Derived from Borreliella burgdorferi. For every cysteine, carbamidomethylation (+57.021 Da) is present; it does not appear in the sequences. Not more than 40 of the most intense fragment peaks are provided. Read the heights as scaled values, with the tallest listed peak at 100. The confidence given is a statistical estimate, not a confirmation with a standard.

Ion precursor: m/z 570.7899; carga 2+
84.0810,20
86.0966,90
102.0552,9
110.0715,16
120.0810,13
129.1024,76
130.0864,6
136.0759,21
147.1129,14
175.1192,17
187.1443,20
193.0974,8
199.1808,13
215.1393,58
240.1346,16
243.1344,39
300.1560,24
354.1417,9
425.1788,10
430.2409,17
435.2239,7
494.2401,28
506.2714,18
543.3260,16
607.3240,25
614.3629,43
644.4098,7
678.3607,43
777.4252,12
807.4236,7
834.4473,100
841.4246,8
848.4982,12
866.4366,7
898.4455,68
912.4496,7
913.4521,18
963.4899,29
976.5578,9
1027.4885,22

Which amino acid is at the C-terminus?
Arginine, R.

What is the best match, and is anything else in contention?
IEGYAITAM[Oxidation]R
Probability correct: 99%

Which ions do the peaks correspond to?
86.0966 (Imm-L/I), 102.0552 (Imm-E), 136.0759 (Imm-Y), 175.1192 (y1), 215.1393 (a2), 243.1344 (b2), 300.1560 (b3), 430.2409 (y4-CH4SO), 494.2401 (y4), 543.3260 (y5-CH4SO), 607.3240 (y5), 614.3629 (y6-CH4SO), 678.3607 (y6), 777.4252 (y7-CH4SO), 834.4473 (y8-CH4SO), 841.4246 (y7), 898.4455 (y8), 963.4899 (y9-CH4SO), 1027.4885 (y9)

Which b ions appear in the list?
b2 and b3.

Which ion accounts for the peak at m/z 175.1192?
m/z 175.1192 is identified as y1, representing the last residue (R), charge 1+.

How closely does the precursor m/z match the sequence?
By calculation the m/z is 570.7895, which means an error of +0.7 ppm.